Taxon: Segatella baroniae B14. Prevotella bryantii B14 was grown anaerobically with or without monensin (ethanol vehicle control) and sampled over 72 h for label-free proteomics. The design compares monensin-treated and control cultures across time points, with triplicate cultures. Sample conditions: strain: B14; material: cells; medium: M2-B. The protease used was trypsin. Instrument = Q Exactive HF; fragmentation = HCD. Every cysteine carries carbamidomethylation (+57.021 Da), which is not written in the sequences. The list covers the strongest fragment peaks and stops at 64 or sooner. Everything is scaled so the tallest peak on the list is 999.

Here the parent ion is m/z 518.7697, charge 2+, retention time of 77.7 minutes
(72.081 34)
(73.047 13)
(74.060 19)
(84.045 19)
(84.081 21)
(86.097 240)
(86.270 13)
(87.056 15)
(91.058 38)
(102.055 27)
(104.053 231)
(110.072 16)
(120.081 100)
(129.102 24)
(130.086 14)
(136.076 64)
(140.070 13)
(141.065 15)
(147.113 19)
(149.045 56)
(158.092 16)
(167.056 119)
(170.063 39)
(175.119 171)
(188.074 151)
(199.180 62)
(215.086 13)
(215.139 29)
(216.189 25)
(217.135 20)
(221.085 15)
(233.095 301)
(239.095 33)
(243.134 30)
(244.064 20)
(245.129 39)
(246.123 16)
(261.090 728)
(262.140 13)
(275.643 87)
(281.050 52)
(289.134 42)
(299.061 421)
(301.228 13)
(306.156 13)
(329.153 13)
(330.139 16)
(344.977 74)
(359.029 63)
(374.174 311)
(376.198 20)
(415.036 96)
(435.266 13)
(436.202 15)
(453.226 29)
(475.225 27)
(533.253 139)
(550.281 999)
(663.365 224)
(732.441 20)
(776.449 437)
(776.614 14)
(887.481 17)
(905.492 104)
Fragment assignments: y1 +R (175.119), y2 +M (306.156), y3 +F (453.226), y4 +P (550.281), y4++ (275.643), y5 +I (663.365), y6 +L (776.449), y7 +E (905.492), b2 +ME (261.090), b3 +L (374.174), y1-NH3 (158.092), y2-NH3 (289.134), y3-NH3 (436.202), y4-NH3 (533.253), y7-H2O (887.481), a2 (233.095), internal EL-CO (215.139), internal PF-CO (217.135), internal EL (243.134), internal PF (245.129), imm. E-H2O (84.045), imm. L/I (86.097), imm. E (102.055), imm. M (104.053), imm. F (120.081)
Best candidate: MELIPFMR [secure]
PTMs: none; Formula: C47H77N11O11S2; Precursor error: +0.3 ppm; Intensity explained: 72%; Observed mass: 1035.525 Da; Order not fixed by the main ion series: none